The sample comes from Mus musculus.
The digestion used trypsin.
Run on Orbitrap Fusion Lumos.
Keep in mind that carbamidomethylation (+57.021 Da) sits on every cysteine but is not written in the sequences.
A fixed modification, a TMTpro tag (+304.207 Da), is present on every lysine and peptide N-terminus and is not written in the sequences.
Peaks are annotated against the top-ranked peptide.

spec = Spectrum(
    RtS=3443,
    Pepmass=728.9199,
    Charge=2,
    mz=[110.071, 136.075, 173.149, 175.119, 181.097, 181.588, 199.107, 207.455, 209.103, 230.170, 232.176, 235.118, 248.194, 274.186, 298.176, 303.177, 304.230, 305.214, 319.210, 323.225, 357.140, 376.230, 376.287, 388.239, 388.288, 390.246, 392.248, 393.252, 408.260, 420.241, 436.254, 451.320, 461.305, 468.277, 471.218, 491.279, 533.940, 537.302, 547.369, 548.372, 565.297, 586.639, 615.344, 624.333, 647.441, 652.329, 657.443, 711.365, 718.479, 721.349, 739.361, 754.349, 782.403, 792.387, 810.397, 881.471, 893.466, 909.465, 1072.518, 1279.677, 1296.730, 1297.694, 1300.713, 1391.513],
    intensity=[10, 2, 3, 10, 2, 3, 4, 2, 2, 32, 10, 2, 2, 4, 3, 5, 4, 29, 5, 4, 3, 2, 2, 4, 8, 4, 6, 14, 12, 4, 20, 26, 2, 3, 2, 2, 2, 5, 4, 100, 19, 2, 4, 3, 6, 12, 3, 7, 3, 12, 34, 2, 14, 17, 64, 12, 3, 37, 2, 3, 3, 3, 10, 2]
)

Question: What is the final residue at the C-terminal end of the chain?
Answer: K (lysine).

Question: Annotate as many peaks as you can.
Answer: y1+ = 451.320, y2+ = 548.372, y3+ = 647.441, y4+ = 718.479, b1+ = 436.254, b2+ = 565.297, b3+ = 652.329, b4+ = 739.361, b5+ = 810.397, b6+ = 909.465, b4-H2O+ = 721.349, b5-H2O+ = 792.387, a1+ = 408.260, a2+ = 537.302, a3+ = 624.333, a4+ = 711.365, a5+ = 782.403, a6+ = 881.471, whole tag = 305.214

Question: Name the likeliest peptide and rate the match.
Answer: MESSAVPK (0.99)